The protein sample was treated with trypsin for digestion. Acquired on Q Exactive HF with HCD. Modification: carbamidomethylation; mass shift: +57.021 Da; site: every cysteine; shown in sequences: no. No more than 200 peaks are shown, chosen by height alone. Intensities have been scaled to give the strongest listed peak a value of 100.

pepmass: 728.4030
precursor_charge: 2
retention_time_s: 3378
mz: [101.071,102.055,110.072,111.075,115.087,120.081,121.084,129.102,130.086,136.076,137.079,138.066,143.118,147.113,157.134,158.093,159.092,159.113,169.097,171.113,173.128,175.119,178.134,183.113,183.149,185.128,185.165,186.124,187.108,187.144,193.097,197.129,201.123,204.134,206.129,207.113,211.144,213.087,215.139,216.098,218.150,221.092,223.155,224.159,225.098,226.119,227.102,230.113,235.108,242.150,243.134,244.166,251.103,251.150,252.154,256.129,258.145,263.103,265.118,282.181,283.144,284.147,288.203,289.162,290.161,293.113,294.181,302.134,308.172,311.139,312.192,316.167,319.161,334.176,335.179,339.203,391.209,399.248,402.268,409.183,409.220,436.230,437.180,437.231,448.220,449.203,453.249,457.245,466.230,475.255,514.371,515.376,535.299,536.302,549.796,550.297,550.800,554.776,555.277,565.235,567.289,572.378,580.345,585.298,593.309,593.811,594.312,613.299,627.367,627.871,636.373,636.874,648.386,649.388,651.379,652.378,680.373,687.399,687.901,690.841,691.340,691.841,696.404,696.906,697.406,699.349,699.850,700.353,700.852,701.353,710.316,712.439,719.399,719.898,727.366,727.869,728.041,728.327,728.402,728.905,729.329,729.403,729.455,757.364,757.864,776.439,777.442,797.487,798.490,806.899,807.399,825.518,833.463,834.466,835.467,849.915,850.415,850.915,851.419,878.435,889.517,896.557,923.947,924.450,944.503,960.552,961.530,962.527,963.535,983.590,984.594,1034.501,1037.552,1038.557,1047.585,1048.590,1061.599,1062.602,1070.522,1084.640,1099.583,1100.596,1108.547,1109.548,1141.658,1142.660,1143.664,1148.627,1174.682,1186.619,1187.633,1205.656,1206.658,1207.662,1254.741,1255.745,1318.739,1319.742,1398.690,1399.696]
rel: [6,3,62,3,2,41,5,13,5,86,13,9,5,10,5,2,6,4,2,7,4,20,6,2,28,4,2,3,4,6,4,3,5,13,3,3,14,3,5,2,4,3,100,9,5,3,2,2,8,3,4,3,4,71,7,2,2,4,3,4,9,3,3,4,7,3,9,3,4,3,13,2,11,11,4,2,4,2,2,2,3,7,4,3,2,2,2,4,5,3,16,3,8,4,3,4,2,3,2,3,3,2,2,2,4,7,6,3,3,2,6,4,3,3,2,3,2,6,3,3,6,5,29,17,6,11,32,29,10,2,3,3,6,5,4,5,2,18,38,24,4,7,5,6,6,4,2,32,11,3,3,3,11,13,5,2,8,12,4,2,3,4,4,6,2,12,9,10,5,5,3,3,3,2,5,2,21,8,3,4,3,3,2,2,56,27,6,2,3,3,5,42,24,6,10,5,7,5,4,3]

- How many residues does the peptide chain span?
  The peptide is 13 residues long.

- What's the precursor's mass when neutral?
  The expression (m/z − 1.00728) × 2 evaluates to 1454.791 Da.

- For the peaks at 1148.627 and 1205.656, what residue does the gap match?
  A residue mass of 57.021, that of glycine (G), matches the observed gap of 57.029.

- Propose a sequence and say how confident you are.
  * HIGTSAIM(ox)DLLLR (near certain)

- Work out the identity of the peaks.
  immonium H (110.072), immonium H isotope (111.075), y1-NH3 (158.093), y1 (175.119), a2 (223.155), a2 isotope (224.159), b2 (251.150), b2 isotope (252.154), y2 (288.203), b3-H2O (290.161), b3 (308.172), b4-H2O (391.209), b4 (409.220), y4 (514.371), y4 isotope (515.376), b6 (567.289), a7 (652.378), b7 (680.373), parent-CH4SO 2+ (696.404), parent-CH4SO 2+ isotope (696.906), parent-CH4SO 2+ 2nd isotope (697.406), y6-CH4SO (712.439), parent-H2O 2+ (719.399), parent-H2O 2+ isotope (719.898), parent 2+ (728.402), parent 2+ isotope (728.905), parent 2+ 2nd isotope (729.403), y6 (776.439), y6 isotope (777.442), y7-CH4SO (825.518), b9-CH4SO (878.435), y7 (889.517), y8-CH4SO (896.557), y8 (960.552), y9-CH4SO (983.590), y9-CH4SO isotope (984.594), y9 (1047.585), y9 isotope (1048.590), y10-CH4SO (1084.640), y11-CH4SO (1141.658), y11-CH4SO isotope (1142.660), y11-CH4SO 2nd isotope (1143.664), y10 (1148.627), y11 (1205.656), y11 isotope (1206.658), y11 2nd isotope (1207.662), y12-CH4SO (1254.741), y12-CH4SO isotope (1255.745), y12 (1318.739), y12 isotope (1319.742)
Further peaks fit a co-eluting peptide: LAPITYPQGLALAK/2 at m/z 728.43, with y1 (147.113), b2 (185.128), y2 (218.150), b3 (282.181), y4 (402.268), y6 (572.378), y8 (797.487), y10 (1061.599), y11 (1174.682)